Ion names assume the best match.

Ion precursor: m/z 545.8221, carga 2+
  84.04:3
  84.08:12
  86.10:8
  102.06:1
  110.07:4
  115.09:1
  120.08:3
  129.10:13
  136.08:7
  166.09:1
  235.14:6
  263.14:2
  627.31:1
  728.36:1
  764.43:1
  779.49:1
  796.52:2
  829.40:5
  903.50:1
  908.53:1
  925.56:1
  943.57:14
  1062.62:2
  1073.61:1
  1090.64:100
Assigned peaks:
imm E-H2O	84.04
imm L/I	86.10
imm E	102.06
imm F	120.08
y1	166.09
y6	764.43
b7-NH3	779.49
b7	796.52
y7-NH3	903.50
b8-NH3	908.53
b8	925.56
precursor	1090.64
ID: VARSILREF
Assignment confidence: 0.90
Mods: none | Formula: C49H83N15O13 | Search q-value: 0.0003 | Residues whose order the peaks leave open: V1-R3, S4-R7

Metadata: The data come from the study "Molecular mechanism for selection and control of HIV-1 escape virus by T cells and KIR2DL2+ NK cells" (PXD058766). Species in the dataset: Homo sapiens and Human immunodeficiency virus 1. Sample details: strain: CD4.221-C*12:02; material: B lymphoblastoid cells; treatment: HIV-1 NL4-3 PolV472A infection; genotype: virus Pol V472A mutant; time: 3 days post infection; extract: HLA class I peptides (W6/32 immunoprecipitation); fraction: even fraction pool. Digestion: none; peptides measured without protease treatment. The measurements were made on Q Exactive HF.